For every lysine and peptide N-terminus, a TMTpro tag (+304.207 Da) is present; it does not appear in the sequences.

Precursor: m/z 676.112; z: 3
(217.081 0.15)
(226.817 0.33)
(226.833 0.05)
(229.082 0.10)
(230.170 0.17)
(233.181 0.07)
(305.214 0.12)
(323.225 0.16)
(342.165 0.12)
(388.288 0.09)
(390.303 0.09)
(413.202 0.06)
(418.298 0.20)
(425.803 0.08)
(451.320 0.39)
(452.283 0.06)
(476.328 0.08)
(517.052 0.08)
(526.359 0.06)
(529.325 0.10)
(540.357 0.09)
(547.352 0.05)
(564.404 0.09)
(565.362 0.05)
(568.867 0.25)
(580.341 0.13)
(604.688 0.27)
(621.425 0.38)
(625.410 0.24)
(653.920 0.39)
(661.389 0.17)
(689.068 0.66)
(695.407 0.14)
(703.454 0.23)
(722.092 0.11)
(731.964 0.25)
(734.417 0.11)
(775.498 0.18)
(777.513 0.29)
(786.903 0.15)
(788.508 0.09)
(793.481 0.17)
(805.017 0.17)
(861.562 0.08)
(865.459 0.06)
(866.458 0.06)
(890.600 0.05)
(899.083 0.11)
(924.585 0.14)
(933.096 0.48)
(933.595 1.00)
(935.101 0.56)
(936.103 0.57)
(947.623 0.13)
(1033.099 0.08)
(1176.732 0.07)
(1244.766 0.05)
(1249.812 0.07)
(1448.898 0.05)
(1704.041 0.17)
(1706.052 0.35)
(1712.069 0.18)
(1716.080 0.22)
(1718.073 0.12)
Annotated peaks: 653.92: b7++ | 451.32: y1+ | 621.43: y3+ | 777.51: y5+ | 731.96: b9++ | 568.87: b5++ | 625.41: b6++ | 703.45: b8++ | 418.30: b1+ | 805.02: y10++ | 947.62: y7+ | 305.21: intact tag | 540.36: b4++ | 390.30: a1+ | 788.51: b10++ | 564.40: y2+ | 425.80: b2++ | 476.33: b3++ | 1176.73: y9+ | 1249.81: b6+ | 890.60: y6+
Possible identities:
1. IKTQGLGVGLK (0.65)
2. LKTQGLGVGLK (0.35)

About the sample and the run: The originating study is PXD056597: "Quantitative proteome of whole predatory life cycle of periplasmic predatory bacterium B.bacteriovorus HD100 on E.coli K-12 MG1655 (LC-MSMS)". Species of origin: Bdellovibrio bacteriovorus HD100. Sample details: strain: HD100 and K-12 MG1655; material: cell pellet; genotype: wild type; medium: Ca/HEPES buffer. Enzyme: trypsin. Instrument = Orbitrap Fusion Lumos.